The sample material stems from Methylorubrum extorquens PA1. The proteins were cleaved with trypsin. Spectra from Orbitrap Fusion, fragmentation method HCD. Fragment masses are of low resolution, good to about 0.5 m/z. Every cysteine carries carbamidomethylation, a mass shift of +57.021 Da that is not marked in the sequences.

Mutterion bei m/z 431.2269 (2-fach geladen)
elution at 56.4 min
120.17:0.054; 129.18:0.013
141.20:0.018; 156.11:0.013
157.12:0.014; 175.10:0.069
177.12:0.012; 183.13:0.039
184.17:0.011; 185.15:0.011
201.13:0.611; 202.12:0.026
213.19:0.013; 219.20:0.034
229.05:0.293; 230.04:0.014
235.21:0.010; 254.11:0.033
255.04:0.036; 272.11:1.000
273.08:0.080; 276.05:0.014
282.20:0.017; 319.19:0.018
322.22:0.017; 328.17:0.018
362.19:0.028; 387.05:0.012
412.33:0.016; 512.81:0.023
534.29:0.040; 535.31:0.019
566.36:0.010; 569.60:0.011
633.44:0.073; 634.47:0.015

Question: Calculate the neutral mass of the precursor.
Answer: The value is 860.439 Da, the product of (m/z − 1.00728) and 2.

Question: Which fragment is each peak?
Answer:
175.10 → y1
272.11 → y2
534.29 → y4
633.44 → y5
229.05 → b2
254.11 → y2-H2O
255.04 → y2-NH3
201.13 → a2
120.17 → immonium F
535.31 → y4 iso1
634.47 → y5 iso1

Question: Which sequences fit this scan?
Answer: DLVFDPR (99%)

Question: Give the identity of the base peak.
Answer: m/z 272.11, ion y2, the last 2 residues (PR), charge 1+.

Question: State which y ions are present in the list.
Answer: y1, y2, y4 and y5.

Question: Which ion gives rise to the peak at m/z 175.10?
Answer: The ion observed at m/z 175.10 is y1. It represents the last residue (R), charge 1+.

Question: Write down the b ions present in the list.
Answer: b2.